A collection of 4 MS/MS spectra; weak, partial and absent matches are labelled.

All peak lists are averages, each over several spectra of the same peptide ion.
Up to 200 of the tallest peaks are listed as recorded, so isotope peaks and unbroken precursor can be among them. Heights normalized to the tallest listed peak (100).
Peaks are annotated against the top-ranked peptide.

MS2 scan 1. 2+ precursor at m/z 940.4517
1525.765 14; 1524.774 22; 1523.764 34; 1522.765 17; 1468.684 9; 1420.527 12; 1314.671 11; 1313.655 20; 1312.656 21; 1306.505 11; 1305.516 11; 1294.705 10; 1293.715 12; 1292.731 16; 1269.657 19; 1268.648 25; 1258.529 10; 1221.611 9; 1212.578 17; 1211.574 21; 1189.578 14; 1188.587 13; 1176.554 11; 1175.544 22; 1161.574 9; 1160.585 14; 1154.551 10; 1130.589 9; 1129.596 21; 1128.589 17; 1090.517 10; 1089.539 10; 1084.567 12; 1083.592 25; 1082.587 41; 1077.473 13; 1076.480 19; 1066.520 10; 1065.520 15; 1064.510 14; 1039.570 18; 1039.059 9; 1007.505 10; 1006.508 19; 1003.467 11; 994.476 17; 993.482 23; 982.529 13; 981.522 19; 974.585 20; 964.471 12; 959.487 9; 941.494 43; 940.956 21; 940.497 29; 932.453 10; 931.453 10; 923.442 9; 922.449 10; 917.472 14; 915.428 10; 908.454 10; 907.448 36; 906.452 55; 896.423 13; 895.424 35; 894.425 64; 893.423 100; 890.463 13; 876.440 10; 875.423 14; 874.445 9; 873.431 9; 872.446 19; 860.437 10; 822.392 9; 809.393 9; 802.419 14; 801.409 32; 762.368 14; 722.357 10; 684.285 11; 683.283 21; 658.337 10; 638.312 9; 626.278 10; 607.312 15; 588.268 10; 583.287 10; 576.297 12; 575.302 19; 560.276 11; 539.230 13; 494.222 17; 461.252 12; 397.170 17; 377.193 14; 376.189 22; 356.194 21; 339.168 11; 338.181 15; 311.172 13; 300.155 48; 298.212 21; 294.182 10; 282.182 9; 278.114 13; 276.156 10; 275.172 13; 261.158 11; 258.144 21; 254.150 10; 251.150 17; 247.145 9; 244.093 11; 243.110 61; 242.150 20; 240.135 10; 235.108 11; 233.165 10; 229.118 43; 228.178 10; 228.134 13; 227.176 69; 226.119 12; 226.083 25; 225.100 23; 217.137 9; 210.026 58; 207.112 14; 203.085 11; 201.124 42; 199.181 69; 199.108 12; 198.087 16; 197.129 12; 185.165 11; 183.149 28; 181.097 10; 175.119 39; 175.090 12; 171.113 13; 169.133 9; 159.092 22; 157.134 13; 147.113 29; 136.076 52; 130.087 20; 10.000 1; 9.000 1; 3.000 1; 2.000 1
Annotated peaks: 130.087 y1-NH3; 147.113 y1; 201.124 a2; 229.118 b2; 300.155 b3; 539.230 y4; 638.312 b6-H2O; 683.283 y6; 684.285 y6 isotope; 893.423 y8; 894.425 y8 isotope; 895.424 y8 2nd isotope; 896.423 y8 3rd isotope; 908.454 precursor-CH4SO^2; 931.453 precursor-H2O^2; 1006.508 y9; 1007.505 y9 isotope; 1089.539 y10-CH4SO; 1160.585 y11-CH4SO; 1161.574 y11-CH4SO isotope
Rank 1: DLALN[+0.9840]QAM[+15.9949]IPLGSC[+57.0215]TMK
P(correct): 99%
Modifications: deamidation on N5, oxidation on M8 and carbamidomethylation on C14
Share of listed intensity explained: 19%
Order not shown by the fragments: D1-L2, L4-M8, P10-L11, G12-S13, C14-M16

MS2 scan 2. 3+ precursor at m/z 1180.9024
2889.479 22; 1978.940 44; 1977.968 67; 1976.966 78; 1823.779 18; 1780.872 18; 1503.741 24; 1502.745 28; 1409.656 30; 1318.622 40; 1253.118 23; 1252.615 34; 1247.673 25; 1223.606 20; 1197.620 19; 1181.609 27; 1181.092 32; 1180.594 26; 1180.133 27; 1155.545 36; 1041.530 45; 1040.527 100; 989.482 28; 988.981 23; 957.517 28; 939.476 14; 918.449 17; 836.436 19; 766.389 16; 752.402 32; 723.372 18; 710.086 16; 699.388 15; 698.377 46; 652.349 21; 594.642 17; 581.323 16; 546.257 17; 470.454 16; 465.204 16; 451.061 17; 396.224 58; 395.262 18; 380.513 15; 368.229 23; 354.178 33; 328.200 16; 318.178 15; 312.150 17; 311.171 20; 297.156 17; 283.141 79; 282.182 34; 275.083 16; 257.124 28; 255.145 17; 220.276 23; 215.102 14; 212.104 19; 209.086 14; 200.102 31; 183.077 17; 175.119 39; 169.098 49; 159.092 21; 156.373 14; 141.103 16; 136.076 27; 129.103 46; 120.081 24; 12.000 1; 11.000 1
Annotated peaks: 120.081 imm F; 136.076 imm Y; 175.119 y1; 183.077 b2-NH3; 200.102 b2; 212.104 int. PGG; 257.124 b3; 283.141 int. PGGA; 396.224 int. PGGAI; 546.257 int. PVYDA; 698.377 y5; 699.388 y5 isotope; 988.981 y17^2; 989.482 y17^2 isotope; 1040.527 y9; 1041.530 y9 isotope; 1318.622 y11; 1502.745 y13; 1503.741 y13 isotope; 1976.966 y17; 1977.968 y17 isotope; 1978.940 y17 2nd isotope
Rank 1: AQGVN[+0.9840]TVFGYPGGAIMPVYDALYDGGVEHLLC[+57.0215]R
P(correct): 90%
Modifications: deamidation on N5 and carbamidomethylation on C32
Share of listed intensity explained: 45%
Order not shown by the fragments: A1-Q2, V4-M16, P17-D20, A21-L22, Y23-D24, G25-E28, H29-C32

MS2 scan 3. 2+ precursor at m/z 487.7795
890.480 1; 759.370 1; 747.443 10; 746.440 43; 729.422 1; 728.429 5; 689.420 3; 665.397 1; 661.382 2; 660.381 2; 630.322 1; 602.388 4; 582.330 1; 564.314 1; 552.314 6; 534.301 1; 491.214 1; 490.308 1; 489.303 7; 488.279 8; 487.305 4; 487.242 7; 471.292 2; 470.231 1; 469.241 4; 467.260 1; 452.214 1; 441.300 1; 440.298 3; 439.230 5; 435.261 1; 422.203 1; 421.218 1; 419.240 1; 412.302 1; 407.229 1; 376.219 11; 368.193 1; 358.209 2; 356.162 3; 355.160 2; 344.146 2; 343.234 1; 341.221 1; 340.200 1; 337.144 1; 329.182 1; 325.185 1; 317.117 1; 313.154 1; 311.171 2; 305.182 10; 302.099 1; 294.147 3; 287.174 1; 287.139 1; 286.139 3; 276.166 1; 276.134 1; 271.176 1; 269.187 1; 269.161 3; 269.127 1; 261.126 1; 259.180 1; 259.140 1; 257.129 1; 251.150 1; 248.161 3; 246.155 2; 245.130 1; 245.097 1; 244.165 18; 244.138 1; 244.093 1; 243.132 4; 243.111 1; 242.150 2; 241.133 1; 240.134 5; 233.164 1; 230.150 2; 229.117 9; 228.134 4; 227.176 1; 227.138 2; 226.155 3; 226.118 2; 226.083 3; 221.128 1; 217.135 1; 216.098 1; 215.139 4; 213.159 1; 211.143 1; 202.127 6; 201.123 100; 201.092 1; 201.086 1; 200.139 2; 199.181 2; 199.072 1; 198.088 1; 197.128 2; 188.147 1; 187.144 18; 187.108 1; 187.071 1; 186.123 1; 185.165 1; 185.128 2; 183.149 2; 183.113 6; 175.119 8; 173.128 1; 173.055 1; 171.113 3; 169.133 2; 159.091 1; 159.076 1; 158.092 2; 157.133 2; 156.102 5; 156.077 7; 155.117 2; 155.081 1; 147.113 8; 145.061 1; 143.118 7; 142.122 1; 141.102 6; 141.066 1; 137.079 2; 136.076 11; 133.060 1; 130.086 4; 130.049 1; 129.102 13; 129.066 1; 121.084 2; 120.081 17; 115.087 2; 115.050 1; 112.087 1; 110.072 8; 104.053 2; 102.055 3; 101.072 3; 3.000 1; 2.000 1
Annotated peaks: 101.072 int. AG-CO; 129.066 int. AG; 129.102 y1-H2O; 130.086 y1-NH3; 141.066 int. GT-H2O; 143.118 int. IG-CO; 145.061 int. GS; 147.113 y1; 157.133 int. LA-CO; 159.076 int. GT; 171.113 int. IG; 185.128 int. LA; 199.181 int. LL-CO; 201.123 a2; 202.127 a2 isotope; 227.176 int. LL; 229.117 b2; 230.150 y2-H2O; 242.150 int. LAG; 248.161 y2; 286.139 b3; 287.139 b3 isotope; 287.174 y3-H2O; 305.182 y3; 355.160 b4-H2O; 358.209 y4-H2O; 376.219 y4; 471.292 y5-H2O; 602.388 y6; 689.420 y7; 728.429 y8-H2O; 729.422 y8-H2O isotope; 746.440 y8; 747.443 y8 isotope
Rank 1: DIGSLLAGTK
P(correct): 99%
Modifications: none
Share of listed intensity explained: 49%
Order not shown by the fragments: D1-I2

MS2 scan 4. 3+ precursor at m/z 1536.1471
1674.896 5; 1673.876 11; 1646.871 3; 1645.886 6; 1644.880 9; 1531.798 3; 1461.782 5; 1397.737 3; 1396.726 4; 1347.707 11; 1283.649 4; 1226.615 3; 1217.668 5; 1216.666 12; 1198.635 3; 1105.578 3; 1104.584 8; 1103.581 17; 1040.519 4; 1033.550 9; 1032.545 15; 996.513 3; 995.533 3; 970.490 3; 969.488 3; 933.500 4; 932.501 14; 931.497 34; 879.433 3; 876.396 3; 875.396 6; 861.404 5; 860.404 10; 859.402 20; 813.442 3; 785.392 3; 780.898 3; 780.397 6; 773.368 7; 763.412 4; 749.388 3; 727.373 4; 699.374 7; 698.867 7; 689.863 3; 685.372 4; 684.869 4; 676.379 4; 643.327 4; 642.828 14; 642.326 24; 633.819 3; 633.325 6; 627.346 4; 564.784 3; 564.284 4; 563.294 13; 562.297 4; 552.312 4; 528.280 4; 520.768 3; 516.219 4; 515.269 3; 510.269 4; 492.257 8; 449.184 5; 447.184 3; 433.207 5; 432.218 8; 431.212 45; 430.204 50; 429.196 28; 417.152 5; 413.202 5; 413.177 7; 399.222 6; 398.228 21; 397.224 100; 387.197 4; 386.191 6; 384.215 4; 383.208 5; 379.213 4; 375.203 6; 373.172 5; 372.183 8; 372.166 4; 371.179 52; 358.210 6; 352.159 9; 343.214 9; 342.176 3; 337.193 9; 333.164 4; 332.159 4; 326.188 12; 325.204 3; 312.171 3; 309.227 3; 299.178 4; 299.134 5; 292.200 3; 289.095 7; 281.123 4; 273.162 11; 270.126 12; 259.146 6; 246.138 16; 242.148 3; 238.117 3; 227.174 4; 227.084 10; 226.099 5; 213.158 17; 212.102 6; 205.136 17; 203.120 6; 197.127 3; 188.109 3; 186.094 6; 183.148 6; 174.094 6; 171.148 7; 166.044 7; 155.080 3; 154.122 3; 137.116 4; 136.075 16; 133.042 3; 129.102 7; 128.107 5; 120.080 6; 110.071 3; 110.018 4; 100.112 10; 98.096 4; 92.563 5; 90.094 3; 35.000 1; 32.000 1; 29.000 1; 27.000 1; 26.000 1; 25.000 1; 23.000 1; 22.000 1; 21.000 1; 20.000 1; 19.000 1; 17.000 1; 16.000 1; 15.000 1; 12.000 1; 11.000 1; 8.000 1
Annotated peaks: 120.080 imm F; 133.042 a1; 136.075 imm Y; 289.095 b2; 417.152 b3; 516.219 b4; 520.768 b9^2; 564.284 b10^2; 564.784 b10^2 isotope; 633.325 b12-H2O^2; 633.819 b12-H2O^2 isotope; 642.326 b12^2; 642.828 b12^2 isotope; 643.327 b12^2 2nd isotope; 689.863 b13-H2O^2; 698.867 b13^2; 699.374 b13^2 isotope; 773.368 b6; 780.397 b14^2; 780.898 b14^2 isotope; 969.488 b8; 970.490 b8 isotope; 1040.519 b9; 1103.581 y11-NH3; 1104.584 y11-NH3 isotope; 1105.578 y11-NH3 2nd isotope; 1198.635 a11; 1226.615 b11; 1283.649 b12; 1396.726 b13; 1397.737 b13 isotope
Rank 1: C[+57.0215]QQVTRPVASVGLYIPGGSAPLFSTVLM[+15.9949]LATPASIAGCKKVVLCS
P(correct): 60%
Other candidates: other (confidence 40%)

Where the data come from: Sampled organism(s): Escherichia coli. Which fragmentation method? HCD.